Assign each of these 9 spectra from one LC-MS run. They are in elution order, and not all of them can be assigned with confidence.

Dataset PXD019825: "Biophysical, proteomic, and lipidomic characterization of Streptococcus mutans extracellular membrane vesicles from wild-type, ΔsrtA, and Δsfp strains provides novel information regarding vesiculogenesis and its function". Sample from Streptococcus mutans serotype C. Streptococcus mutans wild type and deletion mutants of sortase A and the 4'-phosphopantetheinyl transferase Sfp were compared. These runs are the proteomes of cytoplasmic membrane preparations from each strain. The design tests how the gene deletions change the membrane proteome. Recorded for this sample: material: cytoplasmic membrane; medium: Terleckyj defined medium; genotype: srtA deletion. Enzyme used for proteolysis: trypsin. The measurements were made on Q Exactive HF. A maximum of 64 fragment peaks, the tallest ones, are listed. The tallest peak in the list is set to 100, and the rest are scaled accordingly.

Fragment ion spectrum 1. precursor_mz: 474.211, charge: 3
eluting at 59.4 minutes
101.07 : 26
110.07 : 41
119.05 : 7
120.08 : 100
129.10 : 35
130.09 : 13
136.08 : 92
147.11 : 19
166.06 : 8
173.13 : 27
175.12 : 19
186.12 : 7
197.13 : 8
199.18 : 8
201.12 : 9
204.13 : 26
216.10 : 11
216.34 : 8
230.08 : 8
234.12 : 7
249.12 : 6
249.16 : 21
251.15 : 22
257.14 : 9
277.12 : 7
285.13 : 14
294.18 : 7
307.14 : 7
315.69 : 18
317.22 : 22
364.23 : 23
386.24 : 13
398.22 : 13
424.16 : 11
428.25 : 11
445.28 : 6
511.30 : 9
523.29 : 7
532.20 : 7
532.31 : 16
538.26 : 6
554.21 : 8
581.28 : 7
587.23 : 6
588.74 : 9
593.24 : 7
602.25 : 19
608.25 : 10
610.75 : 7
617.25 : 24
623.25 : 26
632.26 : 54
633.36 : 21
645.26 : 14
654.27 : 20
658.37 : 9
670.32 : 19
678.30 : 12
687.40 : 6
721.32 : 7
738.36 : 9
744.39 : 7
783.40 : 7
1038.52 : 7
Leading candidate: ISISETGNQMFR with a calcium ion in place of two protons (+37.947 Da); the site is not settled - 0.40; else other - 0.60
Observed mass: 1419.611 Da
Fragment ions: imm Q = 101.07; imm F = 120.08; a2 = 173.13; y1 = 175.12; b2 = 201.12; y9^2 = 554.21; y4 = 581.28; y10-NH3^2 = 602.25; y10^2 = 610.75; y11-H2O^2 = 645.26; y11^2 = 654.27; y5-NH3 = 678.30

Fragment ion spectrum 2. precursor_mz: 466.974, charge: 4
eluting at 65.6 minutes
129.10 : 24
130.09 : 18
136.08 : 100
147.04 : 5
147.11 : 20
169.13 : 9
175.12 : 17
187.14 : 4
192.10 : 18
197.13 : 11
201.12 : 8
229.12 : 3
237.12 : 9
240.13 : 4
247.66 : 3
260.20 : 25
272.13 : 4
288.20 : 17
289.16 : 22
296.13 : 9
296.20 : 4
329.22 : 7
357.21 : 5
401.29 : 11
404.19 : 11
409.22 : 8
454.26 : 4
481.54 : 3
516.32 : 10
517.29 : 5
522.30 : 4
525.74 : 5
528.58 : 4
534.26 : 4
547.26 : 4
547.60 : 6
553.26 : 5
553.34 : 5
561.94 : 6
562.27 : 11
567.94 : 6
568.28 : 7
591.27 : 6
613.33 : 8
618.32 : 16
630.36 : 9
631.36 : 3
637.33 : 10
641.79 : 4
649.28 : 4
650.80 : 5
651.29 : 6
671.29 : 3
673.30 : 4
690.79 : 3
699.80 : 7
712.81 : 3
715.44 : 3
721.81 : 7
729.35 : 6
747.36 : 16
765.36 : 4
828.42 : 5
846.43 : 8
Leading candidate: no reliable match
Observed mass: 1863.867 Da

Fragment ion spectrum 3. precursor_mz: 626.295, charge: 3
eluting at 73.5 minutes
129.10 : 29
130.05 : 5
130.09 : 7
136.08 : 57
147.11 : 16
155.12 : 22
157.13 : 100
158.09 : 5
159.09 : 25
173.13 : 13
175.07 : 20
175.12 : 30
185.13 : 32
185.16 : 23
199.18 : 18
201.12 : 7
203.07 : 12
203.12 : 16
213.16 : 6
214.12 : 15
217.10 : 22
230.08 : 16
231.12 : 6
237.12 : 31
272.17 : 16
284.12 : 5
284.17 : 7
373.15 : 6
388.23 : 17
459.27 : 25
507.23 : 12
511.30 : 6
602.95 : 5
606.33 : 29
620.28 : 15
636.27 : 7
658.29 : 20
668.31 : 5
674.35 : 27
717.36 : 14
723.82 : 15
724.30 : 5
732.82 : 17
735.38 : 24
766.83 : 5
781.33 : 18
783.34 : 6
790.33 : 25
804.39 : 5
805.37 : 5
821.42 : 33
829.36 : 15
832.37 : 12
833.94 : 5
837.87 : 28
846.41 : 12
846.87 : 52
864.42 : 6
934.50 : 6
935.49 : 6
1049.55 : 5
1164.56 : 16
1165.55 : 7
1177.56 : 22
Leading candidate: AIIDEAFSKEEFAAAAR + a calcium ion in place of two protons (+37.947 Da) (site open) - 0.90
Protein match: L-lactate dehydrogenase (ldh, P26283) | Location: 311-327 | Observed mass: 1875.863 Da
Fragment ions: a2 = 157.13; y1-NH3 = 158.09; y1 = 175.12; b2 = 185.13; AAA internal = 214.12; y4 = 388.23; y5 = 459.27; b9^2 = 507.23; y6 = 606.33; precursor-H2O^3 = 620.28; b11^2 = 636.27; y7-H2O = 717.36; y13-H2O^2 = 723.82; y13-NH3^2 = 724.30; y13^2 = 732.82; y7 = 735.38; y14-H2O^2 = 781.33; y14^2 = 790.33; y15-H2O^2 = 837.87; y8-H2O = 846.41; y15^2 = 846.87; y8 = 864.42

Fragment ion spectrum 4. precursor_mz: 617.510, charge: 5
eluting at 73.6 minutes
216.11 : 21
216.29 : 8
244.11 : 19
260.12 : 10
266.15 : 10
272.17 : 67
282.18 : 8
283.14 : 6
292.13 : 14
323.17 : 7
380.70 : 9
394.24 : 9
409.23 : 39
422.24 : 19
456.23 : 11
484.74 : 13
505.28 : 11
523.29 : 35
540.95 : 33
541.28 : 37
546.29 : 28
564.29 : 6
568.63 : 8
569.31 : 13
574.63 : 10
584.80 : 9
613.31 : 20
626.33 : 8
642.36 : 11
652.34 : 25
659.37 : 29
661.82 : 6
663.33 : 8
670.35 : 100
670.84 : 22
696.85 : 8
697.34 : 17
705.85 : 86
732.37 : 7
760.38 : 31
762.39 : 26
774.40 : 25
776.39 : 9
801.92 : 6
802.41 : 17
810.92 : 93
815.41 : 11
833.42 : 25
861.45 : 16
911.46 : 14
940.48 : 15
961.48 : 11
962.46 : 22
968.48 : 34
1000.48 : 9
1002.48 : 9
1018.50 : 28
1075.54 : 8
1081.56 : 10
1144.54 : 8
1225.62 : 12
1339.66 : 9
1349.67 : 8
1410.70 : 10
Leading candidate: no confident match
Observed mass: 3082.514 Da

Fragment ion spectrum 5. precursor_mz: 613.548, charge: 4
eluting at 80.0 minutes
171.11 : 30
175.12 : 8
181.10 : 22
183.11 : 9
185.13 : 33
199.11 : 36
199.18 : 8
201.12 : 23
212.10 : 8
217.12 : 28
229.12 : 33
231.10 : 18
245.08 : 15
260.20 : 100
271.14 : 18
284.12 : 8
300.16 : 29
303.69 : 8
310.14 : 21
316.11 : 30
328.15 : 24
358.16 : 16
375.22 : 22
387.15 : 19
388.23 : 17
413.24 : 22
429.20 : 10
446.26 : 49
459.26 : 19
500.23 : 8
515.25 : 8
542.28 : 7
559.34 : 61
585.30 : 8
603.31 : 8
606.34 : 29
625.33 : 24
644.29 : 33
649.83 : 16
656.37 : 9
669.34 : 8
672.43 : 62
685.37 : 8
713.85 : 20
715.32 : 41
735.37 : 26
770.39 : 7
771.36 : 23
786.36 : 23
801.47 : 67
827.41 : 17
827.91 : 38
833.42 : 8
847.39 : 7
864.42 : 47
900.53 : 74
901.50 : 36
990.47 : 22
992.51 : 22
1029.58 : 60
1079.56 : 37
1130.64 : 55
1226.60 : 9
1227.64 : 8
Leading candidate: KQEEEAATEADPTEVELLADIK with a sodium ion in place of a proton (+21.982 Da) (unlocalised) - 0.90
Protein match: Large-conductance mechanosensitive channel (mscL, A0AAX1K4D4) | Location: 99-120 | Observed mass: 2450.163 Da
Fragment ions: PT-CO internal = 171.11; PT-H2O internal = 181.10; LA internal = 185.13; PT internal = 199.11; EV-CO internal = 201.12; EV internal = 229.12; TE internal = 231.10; y2 = 260.20; LAD internal = 300.16; PTE-H2O internal = 310.14; PTE internal = 328.15; b6^2 = 358.16; y3 = 375.22; QEE internal = 387.15; LLAD internal = 413.24; y4 = 446.26; b4 = 515.25; y5 = 559.34; b5 = 644.29; PTEVEL internal = 669.34; y6 = 672.43; b6 = 715.32; b7 = 786.36; y7 = 801.47; y15^2 = 833.42; y8 = 900.53; y9 = 1029.58; y10 = 1130.64

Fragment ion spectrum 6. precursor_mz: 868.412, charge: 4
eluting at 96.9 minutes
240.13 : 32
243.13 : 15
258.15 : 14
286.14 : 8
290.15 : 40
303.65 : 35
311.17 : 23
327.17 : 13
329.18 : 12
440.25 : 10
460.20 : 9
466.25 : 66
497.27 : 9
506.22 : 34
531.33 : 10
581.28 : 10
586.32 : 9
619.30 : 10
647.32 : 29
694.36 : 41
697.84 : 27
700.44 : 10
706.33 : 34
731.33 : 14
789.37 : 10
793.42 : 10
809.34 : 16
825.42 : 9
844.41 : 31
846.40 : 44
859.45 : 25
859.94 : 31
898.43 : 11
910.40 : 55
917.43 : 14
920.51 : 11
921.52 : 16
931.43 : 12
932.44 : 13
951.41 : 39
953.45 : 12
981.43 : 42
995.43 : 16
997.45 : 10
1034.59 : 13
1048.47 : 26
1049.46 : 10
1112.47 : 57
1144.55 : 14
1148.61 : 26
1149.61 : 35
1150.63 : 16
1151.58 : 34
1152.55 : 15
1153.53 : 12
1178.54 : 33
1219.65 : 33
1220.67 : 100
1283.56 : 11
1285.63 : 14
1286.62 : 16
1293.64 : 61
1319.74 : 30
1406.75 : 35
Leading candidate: IKTENPGFDAALNTVQSSQADAVMAGM[+15.9949]SITDDR with an M+1 precursor - 0.80; else other - 0.20
Observed mass: 3469.619 Da (M+1 peak)
Fragment ions: DAV internal = 286.14; y2 = 290.15; LNT-H2O internal = 311.17; LNT internal = 329.18; y4 = 506.22; b5 = 586.32; y5 = 619.30; y6 = 706.33; y7-CH4SO = 789.37; y8-CH4SO = 846.40; y8 = 910.40; y9-CH4SO = 917.43; y9 = 981.43; y10-CH4SO = 1048.47; y10 = 1112.47; b11 = 1144.55; y25-NH3^2 = 1283.56

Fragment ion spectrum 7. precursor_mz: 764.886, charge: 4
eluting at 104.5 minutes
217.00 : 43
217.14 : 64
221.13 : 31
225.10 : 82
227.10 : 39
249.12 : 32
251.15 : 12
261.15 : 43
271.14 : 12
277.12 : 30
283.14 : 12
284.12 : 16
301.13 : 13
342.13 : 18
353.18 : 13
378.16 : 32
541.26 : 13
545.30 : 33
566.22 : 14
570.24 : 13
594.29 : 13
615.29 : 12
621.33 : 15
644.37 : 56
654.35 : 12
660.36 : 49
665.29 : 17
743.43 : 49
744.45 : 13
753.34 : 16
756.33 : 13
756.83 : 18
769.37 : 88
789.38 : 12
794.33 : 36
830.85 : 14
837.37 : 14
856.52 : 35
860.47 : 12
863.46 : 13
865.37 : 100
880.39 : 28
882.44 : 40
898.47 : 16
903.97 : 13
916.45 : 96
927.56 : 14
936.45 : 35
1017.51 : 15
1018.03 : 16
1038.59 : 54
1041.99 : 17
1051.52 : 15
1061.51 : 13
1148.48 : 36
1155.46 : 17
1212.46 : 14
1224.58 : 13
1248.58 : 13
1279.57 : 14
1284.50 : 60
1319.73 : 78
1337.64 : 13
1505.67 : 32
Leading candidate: SHPDEVEAPEGITFEVPTATAIVVNGINK, carrying a sodium ion in place of a proton (+21.982 Da) at an undetermined site - 0.90
Protein match: Large ribosomal subunit protein uL6 (rplF, Q8DS28) | Location: 110-138 | Observed mass: 3055.515 Da
Fragment ions: b2 = 225.10; y2 = 261.15; VNG internal = 271.14; PEG internal = 284.12; PDE internal = 342.13; y5 = 545.30; b5 = 566.22; y6 = 644.37; b6 = 665.29; y7 = 743.43; b7 = 794.33; b15^2 = 830.85; a8 = 837.37; y8 = 856.52; b8 = 865.37; b16^2 = 880.39; y17^2 = 898.47; y9 = 927.56; b11 = 1148.48

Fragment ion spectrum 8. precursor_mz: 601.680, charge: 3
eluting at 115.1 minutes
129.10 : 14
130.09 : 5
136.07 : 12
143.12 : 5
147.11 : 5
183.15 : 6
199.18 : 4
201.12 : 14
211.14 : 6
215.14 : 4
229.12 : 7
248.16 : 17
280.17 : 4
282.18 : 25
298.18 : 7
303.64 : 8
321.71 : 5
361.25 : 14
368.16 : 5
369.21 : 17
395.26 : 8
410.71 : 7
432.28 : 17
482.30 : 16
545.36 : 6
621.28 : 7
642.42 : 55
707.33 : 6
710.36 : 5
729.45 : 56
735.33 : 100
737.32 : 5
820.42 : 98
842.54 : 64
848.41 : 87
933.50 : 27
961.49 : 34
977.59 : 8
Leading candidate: AGIEVENIIISPLALTK with a sodium ion in place of a proton (+21.982 Da); the site is not settled - 0.90
Protein match: Cell division protein FtsA (ftsA, A0AAX1JZP4) | Location: 176-192 | Observed mass: 1802.018 Da
Fragment ions: y1-H2O = 129.10; y1-NH3 = 130.09; y1 = 147.11; PL-CO internal = 183.15; IS internal = 201.12; PL internal = 211.14; LT internal = 215.14; VE internal = 229.12; y2 = 248.16; ISP-H2O internal = 280.17; PLA internal = 282.18; ISP internal = 298.18; y6^2 = 321.71; y3 = 361.25; SPLA internal = 369.21; PLAL internal = 395.26; y4 = 432.28; y5 = 545.36; b6 = 621.28; y6 = 642.42; y7 = 729.45; b7 = 735.33; a8 = 820.42; y8 = 842.54; b8 = 848.41; a9 = 933.50; b9 = 961.49

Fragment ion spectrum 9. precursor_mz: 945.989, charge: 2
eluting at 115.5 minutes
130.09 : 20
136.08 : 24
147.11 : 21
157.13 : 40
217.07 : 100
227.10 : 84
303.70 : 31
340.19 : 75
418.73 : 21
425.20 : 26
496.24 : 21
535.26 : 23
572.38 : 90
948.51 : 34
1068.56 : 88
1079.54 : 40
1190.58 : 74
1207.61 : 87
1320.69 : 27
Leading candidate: GSSPELIQMFNN[+0.9840]GLAALK - 0.85; else other - 0.15
Theoretical neutral mass: 1889.9557 Da | Explained intensity: 52% | Backbone bonds with an ion: 6 of 17 | Protein match: ABC transporter substrate-binding protein/permease (IGS65_004085, A0AAX1K5A2) | Location: 462-479 | Observed mass: 1889.963 Da | Stretches of unproven order: G1-L6, F10-N12, G13-L17
Fragment ions: y1-NH3 = 130.09; y1 = 147.11; PE internal = 227.10; y6 = 572.38; y9 = 948.51; y10 = 1079.54; y11-NH3 = 1190.58; y11 = 1207.61; y12 = 1320.69